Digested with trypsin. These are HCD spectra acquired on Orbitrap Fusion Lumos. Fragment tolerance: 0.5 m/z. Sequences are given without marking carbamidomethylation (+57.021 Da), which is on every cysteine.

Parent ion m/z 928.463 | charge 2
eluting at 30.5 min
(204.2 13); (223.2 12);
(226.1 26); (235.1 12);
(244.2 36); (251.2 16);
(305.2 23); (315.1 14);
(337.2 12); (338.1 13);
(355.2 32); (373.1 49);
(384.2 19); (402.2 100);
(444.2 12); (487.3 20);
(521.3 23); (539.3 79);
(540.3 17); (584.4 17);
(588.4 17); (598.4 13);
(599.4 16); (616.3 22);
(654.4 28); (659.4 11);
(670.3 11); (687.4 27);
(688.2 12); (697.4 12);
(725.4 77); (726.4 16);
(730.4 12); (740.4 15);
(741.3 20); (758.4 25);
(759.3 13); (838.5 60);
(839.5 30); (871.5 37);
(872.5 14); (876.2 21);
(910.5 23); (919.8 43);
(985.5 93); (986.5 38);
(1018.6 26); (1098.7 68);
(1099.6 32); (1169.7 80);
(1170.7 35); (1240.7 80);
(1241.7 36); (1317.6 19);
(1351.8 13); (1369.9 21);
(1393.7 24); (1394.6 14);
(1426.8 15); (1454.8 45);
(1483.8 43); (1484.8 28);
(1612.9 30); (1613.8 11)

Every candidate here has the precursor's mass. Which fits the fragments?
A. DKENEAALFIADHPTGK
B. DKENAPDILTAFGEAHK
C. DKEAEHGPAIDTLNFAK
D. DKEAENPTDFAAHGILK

It's A: DKENEAALFIADHPTGK. The number of matched b and y ions is 25 for A, 10 for B, 5 for C and 8 for D.

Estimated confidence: 0.99
Assignments: 402.2 y4, 985.5 y9, 1169.7 y11, 1240.7 y12, 539.3 y5, 725.4 y7, 1098.7 y10, 838.5 y8, 373.1 b3, 1454.8 b13, 1483.8 y14, 919.8 precursor-H2O++, 986.5 y9 M+1, 1241.7 y12 M+1, 244.2 b2, 1170.7 y11 M+1, 1099.6 y10 M+1, 355.2 b3-H2O, 1612.9 y15, 839.5 y8 M+1, 1484.8 y14 M+1, 654.4 y6, 687.4 b6, 226.1 b2-H2O, 1018.6 b9, 758.4 b7, 305.2 y3, 521.3 y5-H2O, 616.3 b5, 741.3 b7-NH3, 487.3 b4, 384.2 y4-H2O, 1317.6 b12, 540.3 y5 M+1, 588.4 a5, 599.4 b5-NH3, 726.4 y7 M+1, 740.4 b7-H2O, 1426.8 a13, 1351.8 y13-H2O, 204.2 y2, 759.3 b7 M+1, 598.4 b5-H2O, 730.4 a7, 688.2 b6 M+1, 1613.8 y15 M+1, 659.4 a6, 670.3 b6-NH3